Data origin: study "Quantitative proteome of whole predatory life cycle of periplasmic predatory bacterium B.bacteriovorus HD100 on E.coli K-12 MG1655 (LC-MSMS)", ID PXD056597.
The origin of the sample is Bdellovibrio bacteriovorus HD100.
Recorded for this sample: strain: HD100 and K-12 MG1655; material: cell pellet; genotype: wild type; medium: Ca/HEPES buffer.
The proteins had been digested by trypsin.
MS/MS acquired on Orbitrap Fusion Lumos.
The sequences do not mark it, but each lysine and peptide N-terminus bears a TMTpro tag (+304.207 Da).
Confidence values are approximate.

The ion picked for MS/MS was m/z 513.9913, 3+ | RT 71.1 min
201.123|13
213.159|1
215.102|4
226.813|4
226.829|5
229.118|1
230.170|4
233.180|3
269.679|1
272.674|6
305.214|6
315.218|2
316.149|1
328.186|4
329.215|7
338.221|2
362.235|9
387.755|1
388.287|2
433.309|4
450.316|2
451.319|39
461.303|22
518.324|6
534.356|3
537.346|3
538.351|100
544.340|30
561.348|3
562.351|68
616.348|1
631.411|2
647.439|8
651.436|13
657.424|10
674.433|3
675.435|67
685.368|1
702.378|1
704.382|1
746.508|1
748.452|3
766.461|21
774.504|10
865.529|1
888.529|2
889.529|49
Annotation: 451.319 (y1+) | 538.351 (y2+) | 269.679 (y2++) | 651.436 (y3+) | 766.461 (y4+) | 865.529 (y5+) | 362.235 (b1+) | 461.303 (b2+) | 562.351 (b3+) | 675.435 (b4+) | 774.504 (b5+) | 889.529 (b6+) | 748.452 (y4-H2O+) | 544.340 (b3-H2O+) | 657.424 (b4-H2O+) | 433.309 (a2+) | 534.356 (a3+) | 647.439 (a4+) | 746.508 (a5+) | 201.123 (internal-VT) | 213.159 (internal-LV) | 215.102 (internal-VD) | 229.118 (internal-DI) | 316.149 (internal-DIS) | 328.186 (internal-LVD) | 305.214 (cleaved tag)
Possible identities:
1. GVTLVDISK (prob. 99%)
Matched intensity: 89%; Bonds covered: 8 of 8; Source protein: DNA gyrase subunit A (gyrA, Q6MRR7); Order not fixed by the main ion series: none